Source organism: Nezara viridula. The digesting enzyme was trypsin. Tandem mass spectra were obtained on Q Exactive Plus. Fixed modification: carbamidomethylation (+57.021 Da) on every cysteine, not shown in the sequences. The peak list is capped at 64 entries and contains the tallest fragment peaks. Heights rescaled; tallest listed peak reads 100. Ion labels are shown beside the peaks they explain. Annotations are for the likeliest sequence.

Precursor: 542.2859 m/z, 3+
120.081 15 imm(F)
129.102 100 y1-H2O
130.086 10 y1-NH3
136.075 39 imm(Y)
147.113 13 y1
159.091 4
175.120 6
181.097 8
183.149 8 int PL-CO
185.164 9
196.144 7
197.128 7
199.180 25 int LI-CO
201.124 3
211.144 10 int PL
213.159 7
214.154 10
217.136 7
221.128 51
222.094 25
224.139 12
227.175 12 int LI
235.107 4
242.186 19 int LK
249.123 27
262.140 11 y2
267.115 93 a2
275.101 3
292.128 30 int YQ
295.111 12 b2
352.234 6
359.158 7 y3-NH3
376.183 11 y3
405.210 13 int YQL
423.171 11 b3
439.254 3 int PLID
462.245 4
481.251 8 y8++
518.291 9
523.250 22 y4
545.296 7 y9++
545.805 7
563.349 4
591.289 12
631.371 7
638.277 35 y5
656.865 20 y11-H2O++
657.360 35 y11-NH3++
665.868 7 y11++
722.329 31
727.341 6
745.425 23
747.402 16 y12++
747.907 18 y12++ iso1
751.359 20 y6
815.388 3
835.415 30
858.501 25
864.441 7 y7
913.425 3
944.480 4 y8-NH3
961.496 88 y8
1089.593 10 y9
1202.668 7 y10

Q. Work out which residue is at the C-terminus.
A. The residue is lysine (K).

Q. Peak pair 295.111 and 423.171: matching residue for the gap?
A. The match is glutamine (Q): gap 128.060, residue mass 128.059.

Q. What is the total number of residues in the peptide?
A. Residue count: 13.

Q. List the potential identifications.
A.
  MYQLKPLIDFNDK (confidence 99%)